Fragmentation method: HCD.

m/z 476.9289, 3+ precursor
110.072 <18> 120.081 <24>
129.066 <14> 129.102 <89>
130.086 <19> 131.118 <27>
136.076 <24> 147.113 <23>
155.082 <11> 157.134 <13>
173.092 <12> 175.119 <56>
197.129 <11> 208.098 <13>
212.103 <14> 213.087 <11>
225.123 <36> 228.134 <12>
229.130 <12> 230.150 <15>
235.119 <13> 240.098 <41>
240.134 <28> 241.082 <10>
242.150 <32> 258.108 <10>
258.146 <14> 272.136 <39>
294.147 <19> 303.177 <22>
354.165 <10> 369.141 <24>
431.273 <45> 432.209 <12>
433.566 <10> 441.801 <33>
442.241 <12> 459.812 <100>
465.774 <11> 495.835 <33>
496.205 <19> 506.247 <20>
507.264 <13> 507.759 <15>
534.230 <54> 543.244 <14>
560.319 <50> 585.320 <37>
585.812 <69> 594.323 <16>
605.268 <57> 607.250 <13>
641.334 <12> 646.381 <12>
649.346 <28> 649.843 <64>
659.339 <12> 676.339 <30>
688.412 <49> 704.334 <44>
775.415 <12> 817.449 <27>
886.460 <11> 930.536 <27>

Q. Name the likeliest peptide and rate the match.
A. IQQELEKEKQR
Posterior probability: 90%

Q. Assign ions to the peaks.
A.
585.812 → y9-NH3²⁺
649.843 → y10-NH3²⁺
175.119 → y1
560.319 → y4
688.412 → y5
431.273 → y3
585.320 → y9-H2O²⁺
225.123 → b2-NH3
242.150 → b2
649.346 → y10-H2O²⁺
817.449 → y6
930.536 → y7
303.177 → y2
594.323 → y9²⁺
465.774 → y7²⁺

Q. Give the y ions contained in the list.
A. y1, y2, y3, y4, y5, y6, y7 and y9.

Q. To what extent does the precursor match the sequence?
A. Theoretical m/z = 476.9317, thus error = -5.9 ppm.

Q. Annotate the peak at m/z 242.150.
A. m/z 242.150 is b2: the first 2 residues (IQ), charge 1+.